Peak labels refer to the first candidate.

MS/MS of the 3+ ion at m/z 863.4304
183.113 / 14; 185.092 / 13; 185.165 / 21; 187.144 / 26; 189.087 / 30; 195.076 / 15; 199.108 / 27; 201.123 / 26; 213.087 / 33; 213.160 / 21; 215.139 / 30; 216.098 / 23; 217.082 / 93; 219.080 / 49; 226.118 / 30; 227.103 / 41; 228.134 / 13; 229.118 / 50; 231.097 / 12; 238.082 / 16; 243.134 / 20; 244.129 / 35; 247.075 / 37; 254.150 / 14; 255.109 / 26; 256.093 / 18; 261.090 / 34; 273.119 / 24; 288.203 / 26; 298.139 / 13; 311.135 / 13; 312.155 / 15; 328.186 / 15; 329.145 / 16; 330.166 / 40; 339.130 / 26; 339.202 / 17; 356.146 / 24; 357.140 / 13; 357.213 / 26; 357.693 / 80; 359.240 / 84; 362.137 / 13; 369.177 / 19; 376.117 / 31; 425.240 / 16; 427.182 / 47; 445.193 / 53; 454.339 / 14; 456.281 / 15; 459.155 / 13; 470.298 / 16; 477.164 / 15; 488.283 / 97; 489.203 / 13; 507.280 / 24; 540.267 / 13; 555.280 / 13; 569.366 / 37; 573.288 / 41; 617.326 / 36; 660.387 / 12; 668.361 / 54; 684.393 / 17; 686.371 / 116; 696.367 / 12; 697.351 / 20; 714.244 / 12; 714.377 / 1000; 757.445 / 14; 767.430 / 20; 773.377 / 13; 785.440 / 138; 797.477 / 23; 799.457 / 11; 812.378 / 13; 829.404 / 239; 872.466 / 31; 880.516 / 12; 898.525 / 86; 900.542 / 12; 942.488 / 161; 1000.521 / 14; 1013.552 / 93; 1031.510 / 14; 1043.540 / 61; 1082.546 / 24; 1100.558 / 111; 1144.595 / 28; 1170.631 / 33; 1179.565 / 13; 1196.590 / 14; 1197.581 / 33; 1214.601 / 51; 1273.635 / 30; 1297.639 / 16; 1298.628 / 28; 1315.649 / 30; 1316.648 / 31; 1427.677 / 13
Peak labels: 288.20: y2 +IR, 359.24: y3 +A, 488.28: y4 +E, 617.33: y5 +E, 714.38: y6 +P, 357.69: y6++, 829.40: y7 +D, 942.49: y8 +L, 1043.54: y9 +T, 1100.56: y10 +G, 1214.60: y11 +N, 1315.65: y12 +T, 217.08: b2 +TD, 330.17: b3 +L, 445.19: b4 +D, 573.29: b5 +K, 686.37: b6 +L, 785.44: b7 +V, 898.53: b8 +I, 1013.55: b9 +D, 507.28: b9++, 1144.60: b10 +M, 1273.64: b11 +E, 773.38: b14++ +TNG, 696.37: y6-H2O, 697.35: y6-NH3, 812.38: y7-NH3, 1082.55: y10-H2O, 1196.59: y11-H2O, 1197.58: y11-NH3, 1297.64: y12-H2O, 1298.63: y12-NH3, 1427.68: y13-NH3, 312.16: b3-H2O, 427.18: b4-H2O, 555.28: b5-H2O, 668.36: b6-H2O, 767.43: b7-H2O, 880.52: b8-H2O, 189.09: a2, 757.45: a7, 185.09: int DP-CO, 185.17: int LV-CO, 187.14: int TL-CO, 199.11: int PE-CO, 201.12: int DL-CO, 213.09: int DP, 213.16: int LV, 215.14: int TL, 216.10: int TN, 219.08: int DM-CO, 227.10: int PE, 229.12: int DL, 231.10: int ET, 244.13: int DK, 247.08: int DM, 255.11: int TNG-H2O, 261.09: int ME, 273.12: int TNG, 328.19: int VID, 356.15: int PEE, 357.21: int LDK, 362.14: int MET, 376.12: int DME, 454.34: int KLVI, 456.28: int DKLV, 470.30: int LDKL, 477.16: int DMET, 489.20: int IDME, 540.27: int PEEAI, 1316.65: y12 M+1
Top candidate: TDLDKLVIDMETNGTLDPEEAIR (99%)
Modified residues: none
Monoisotopic mass: 2587.2687 Da
Precursor error: +0.3 ppm
Matched intensity: 88%
Bonds covered: 20 of 22
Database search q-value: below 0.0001
Species: Aliivibrio salmonicida
Neutral mass: 2587.269 Da
Order not shown by the fragments: T1-D2, I22-R23

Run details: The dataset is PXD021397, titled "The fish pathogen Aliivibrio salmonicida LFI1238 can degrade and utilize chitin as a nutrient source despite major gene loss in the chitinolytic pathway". Source organism: Aliivibrio salmonicida LFI1238. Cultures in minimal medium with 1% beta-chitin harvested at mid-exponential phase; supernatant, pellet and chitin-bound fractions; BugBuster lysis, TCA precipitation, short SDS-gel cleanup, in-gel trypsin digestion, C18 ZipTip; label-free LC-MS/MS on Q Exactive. The sample was digested using trypsin. Instrument used: Q Exactive. Fragmentation used: HCD.